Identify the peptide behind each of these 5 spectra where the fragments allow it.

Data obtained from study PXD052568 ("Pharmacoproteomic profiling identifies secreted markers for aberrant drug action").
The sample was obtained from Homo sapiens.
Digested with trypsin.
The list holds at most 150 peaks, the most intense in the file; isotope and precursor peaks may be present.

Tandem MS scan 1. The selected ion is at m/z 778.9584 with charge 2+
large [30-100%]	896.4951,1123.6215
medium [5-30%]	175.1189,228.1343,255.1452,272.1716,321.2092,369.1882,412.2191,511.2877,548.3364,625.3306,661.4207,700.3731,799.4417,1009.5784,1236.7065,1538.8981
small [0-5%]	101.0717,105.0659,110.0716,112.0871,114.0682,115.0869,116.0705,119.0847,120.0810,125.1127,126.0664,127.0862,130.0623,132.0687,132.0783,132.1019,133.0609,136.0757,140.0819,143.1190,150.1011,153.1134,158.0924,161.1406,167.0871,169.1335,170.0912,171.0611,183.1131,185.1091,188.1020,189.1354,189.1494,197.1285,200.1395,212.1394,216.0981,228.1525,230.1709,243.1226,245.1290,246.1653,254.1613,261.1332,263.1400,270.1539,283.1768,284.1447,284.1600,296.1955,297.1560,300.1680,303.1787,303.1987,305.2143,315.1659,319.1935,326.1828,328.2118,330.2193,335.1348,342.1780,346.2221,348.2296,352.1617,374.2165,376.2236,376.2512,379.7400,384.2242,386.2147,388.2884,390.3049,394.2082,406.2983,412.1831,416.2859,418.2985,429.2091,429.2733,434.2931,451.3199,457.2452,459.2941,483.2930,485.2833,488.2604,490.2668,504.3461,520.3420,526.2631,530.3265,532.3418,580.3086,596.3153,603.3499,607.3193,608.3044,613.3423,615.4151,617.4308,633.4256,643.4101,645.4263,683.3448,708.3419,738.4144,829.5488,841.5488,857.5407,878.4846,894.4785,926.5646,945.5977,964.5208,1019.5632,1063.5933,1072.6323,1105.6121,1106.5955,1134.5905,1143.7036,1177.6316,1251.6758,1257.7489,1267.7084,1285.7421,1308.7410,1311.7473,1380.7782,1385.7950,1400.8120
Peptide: no peptide assigned

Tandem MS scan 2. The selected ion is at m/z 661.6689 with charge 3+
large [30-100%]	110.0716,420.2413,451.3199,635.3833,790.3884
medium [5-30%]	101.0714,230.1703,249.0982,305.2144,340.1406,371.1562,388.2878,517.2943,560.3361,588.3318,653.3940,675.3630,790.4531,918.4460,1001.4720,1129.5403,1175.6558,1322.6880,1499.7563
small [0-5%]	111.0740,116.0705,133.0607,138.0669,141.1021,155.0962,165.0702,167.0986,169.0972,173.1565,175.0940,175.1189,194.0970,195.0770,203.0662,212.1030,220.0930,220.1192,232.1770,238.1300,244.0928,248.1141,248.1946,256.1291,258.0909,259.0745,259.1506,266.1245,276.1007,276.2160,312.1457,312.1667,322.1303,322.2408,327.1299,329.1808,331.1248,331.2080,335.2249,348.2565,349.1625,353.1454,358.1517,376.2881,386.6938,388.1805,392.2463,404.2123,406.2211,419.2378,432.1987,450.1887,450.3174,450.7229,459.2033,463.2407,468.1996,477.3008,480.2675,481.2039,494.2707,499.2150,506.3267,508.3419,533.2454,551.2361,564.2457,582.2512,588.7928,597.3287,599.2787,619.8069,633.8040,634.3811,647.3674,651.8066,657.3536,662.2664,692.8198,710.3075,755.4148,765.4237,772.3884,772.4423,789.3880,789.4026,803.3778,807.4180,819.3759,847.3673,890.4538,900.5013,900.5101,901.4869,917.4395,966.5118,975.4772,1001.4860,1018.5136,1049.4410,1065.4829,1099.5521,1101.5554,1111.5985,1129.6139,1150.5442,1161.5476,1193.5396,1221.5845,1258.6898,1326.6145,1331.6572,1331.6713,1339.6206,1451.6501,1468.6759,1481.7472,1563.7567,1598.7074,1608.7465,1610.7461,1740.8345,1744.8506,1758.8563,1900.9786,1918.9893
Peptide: [TMTpro]-DPASDQM[Oxidation]QHW[Oxidation]K[TMTpro] [more likely than not]
Assignments:
b1 420.2413
Imm-H 110.0716
y1 451.3199
y2-H2O 635.3833
b5 790.3884
b3 588.3318
y3 790.4531
y2 653.3940
b6 918.4460
intact tag 305.2144
Imm-Q 101.0714
b4 675.3630
internal-PASD 371.1562
y10-CH4SO 1499.7563
internal-HW[Oxidation] 340.1406
b2 517.2943
b8-CH4SO 1129.5403
a3 560.3361
internal-SDQ 331.1248
b7-CH4SO 1001.4860
internal-PASDQ 499.2150
internal-DQ 244.0928
y3-H2O 772.4423
internal-PA 169.0972
internal-SD 203.0662
y4-NH3 901.4869
internal-QM[Oxidation] 276.1007
b4-H2O 657.3536
y4-H2O 900.5013
b10-CH4SO 1468.6759
internal-PAS 256.1291
a6 890.4538
Imm-H iso1 111.0740
b7 1065.4829
internal-QH 266.1245
internal-PA-CO 141.1021
a1 392.2463
y8-CH4SO 1331.6713
y10 1563.7567
b8 1193.5396
a4 647.3674
internal-HW[Oxidation]-CO 312.1457
y6-CH4SO 1129.6139
y6-NH3(2+) 588.7928
internal-QHW[Oxidation] 468.1996
internal-QH-CO 238.1300

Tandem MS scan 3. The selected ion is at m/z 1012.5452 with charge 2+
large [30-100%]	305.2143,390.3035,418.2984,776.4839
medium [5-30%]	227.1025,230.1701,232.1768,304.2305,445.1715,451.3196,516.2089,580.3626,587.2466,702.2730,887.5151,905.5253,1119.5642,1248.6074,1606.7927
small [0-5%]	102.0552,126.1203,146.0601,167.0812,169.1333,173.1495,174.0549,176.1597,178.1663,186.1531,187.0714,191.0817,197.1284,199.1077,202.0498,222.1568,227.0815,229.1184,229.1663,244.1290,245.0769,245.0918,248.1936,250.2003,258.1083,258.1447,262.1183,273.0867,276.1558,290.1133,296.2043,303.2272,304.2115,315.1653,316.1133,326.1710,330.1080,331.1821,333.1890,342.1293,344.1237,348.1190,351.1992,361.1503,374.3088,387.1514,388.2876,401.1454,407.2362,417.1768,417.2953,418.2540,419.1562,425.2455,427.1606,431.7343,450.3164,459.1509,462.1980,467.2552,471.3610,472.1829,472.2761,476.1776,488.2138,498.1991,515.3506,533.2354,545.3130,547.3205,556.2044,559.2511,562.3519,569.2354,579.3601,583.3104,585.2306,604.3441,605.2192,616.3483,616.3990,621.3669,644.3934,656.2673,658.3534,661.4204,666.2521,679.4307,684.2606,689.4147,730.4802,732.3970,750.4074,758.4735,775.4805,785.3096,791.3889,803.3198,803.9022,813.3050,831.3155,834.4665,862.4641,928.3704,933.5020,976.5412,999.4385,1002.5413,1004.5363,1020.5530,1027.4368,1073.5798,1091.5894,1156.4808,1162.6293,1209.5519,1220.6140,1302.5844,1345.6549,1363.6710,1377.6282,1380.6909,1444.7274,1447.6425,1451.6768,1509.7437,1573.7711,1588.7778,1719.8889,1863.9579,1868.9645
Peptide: [TMTpro]-LPEW[Dioxidation]AADEPVEK[TMTpro] [highly likely]
Assignments:
b1 418.2984
a1 390.3035
intact tag 305.2143
y4 776.4839
y1 451.3196
y2 580.3626
internal-PEW[Dioxidation] 445.1715
internal-PEW[Dioxidation]AAD 702.2730
internal-PEW[Dioxidation]A 516.2089
y5 905.5253
y5-H2O 887.5151
b7 1119.5642
internal-PE 227.1025
y11 1606.7927
b8 1248.6074
internal-PEW[Dioxidation]AA 587.2466
y6 1020.5530
b4 862.4641
b3 644.3934
y7 1091.5894
b5 933.5020
y3 679.4307
y3-H2O 661.4204
internal-PE-CO 199.1077
y2-H2O 562.3519
b6 1004.5363
internal-EPV 326.1710
y8 1162.6293
internal-W[Dioxidation]A 290.1133
internal-PV 197.1284
internal-PV-CO 169.1333
y9-NH3 1363.6710
internal-W[Dioxidation]AAD 476.1776
y4-H2O 758.4735
a4 834.4665
internal-EW[Dioxidation]A-H2O 401.1454
a8 1220.6140
internal-W[Dioxidation]AA 361.1503
a3 616.3990
internal-DE 245.0769
internal-DEP 342.1293
b2 515.3506
internal-EW[Dioxidation]A 419.1562
y11-H2O 1588.7778
b11 1573.7711
internal-EW[Dioxidation]-H2O 330.1080
internal-W[Dioxidation]A-CO 262.1183
b10 1444.7274
internal-PEW[Dioxidation]-H2O 427.1606
internal-EW[Dioxidation] 348.1190
internal-ADE 316.1133
b9 1345.6549
a6 976.5412
y9 1380.6909
y6-H2O 1002.5413
Imm-E 102.0552
internal-AAD 258.1083
y7-H2O 1073.5798
y10 1509.7437
internal-AADE 387.1514
internal-VE 229.1184
internal-AD 187.0714
y11(2+) 803.9022
reporter ion 126.1203

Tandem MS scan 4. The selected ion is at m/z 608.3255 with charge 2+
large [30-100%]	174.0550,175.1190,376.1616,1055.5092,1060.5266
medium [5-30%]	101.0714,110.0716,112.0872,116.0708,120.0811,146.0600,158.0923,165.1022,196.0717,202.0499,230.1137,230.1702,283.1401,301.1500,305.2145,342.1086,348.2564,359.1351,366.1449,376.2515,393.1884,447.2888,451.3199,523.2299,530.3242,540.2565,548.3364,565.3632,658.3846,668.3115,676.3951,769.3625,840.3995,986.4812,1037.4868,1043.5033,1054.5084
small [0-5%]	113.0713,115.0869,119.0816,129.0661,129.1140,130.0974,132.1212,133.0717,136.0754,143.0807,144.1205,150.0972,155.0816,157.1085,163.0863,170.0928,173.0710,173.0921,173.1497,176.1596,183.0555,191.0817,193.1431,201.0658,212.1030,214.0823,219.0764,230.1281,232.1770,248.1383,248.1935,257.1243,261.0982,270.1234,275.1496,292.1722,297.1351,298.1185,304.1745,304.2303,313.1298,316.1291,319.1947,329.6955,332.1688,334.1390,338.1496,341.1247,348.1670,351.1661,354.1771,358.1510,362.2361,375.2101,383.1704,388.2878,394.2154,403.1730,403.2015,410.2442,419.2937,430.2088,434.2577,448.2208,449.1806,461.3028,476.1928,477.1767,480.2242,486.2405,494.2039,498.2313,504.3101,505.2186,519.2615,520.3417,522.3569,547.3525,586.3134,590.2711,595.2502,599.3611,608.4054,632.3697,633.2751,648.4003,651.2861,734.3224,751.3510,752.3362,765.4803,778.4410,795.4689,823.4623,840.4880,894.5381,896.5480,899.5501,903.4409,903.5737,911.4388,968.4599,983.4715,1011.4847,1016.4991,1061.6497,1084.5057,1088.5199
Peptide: [TMTpro]-AATQFW[Dioxidation]R [highly likely]
Assignments:
y2-NH3 376.1616
y1 175.1190
Imm-F 120.0811
b1 376.2515
b2 447.2888
y1-NH3 158.0923
Imm-R-NH3 112.0872
b4 676.3951
b3 548.3364
b3-H2O 530.3242
y3-NH3 523.2299
intact tag 305.2145
internal-TQ 230.1137
Imm-Q 101.0714
y6 840.3995
a1 348.2564
y3 540.2565
internal-ATQ-H2O 283.1401
internal-FW[Dioxidation] 366.1449
internal-ATQ 301.1500
y5 769.3625
y2 393.1884
y4 668.3115
b4-H2O 658.3846
y4-NH3 651.2861
b5 823.4623
a4 648.4003
internal-AT 173.0921
internal-TQ-H2O 212.1030
y5-NH3 752.3362
internal-QFW[Dioxidation] 494.2039
a5 795.4689
internal-AT-H2O 155.0816
internal-ATQF 448.2208
y1-H2O 157.1085
a2 419.2937
a3 520.3417
Imm-R 129.1140
internal-TQFW[Dioxidation] 595.2502
internal-FW[Dioxidation]-CO 338.1496
y5-H2O 751.3510

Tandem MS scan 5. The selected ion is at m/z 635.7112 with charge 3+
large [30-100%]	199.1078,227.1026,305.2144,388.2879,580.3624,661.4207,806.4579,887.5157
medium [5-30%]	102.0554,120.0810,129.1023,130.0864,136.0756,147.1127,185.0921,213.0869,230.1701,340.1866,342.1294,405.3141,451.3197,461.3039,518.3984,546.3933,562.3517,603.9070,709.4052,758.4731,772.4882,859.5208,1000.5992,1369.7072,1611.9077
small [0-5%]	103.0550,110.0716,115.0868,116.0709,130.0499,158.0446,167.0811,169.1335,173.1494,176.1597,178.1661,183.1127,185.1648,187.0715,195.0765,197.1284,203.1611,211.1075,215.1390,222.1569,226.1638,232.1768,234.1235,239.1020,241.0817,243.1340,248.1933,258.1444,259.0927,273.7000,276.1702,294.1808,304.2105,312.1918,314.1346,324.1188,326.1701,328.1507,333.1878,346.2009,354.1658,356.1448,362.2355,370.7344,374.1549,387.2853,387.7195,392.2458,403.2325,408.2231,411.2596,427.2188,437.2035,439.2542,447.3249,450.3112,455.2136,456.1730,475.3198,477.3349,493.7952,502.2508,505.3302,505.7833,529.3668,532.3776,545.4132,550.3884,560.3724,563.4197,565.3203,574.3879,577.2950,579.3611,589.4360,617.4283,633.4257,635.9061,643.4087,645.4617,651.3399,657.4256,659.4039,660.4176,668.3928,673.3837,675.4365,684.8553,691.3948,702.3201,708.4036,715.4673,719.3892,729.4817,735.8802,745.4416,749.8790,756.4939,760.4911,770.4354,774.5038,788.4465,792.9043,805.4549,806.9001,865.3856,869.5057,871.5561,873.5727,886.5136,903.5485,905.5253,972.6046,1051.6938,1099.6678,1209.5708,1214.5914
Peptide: K[TMTpro]LDPEIVPEEK[TMTpro] [almost certain]
Assignments:
internal-PE 227.1026
b3 661.4207
internal-PE-CO 199.1078
y4 806.4579
b5 887.5157
y2 580.3624
intact tag 305.2144
y1 451.3197
b2 546.3933
y3 709.4052
a2 518.3984
internal-PEI 340.1866
internal-DPE 342.1294
internal-DP 213.0869
b4 758.4731
b6 1000.5992
Imm-E 102.0554
y2-H2O 562.3517
a5 859.5208
a1 405.3141
internal-DP-CO 185.0921
y3-H2O 691.3948
internal-PEE 356.1448
y4-H2O 788.4465
internal-DPE-H2O 324.1188
internal-VP 197.1284
a6 972.6046
y5 905.5253
internal-LDPE 455.2136
b3-H2O 643.4087
internal-EI-CO 215.1390
a3 633.4257
b7 1099.6678
internal-EE-H2O 241.0817
b5-H2O 869.5057
internal-VP-CO 169.1335
internal-EI 243.1340
b2-NH3 529.3668
internal-LDP 326.1701
b10-NH3(2+) 719.3892
internal-PEIV 439.2542
internal-EE 259.0927
b2(2+) 273.7000
b4-H2O(2+) 370.7344
y1(2+) 226.1638
y7-H2O(2+) 565.3203
y3-H2O(2+) 346.2009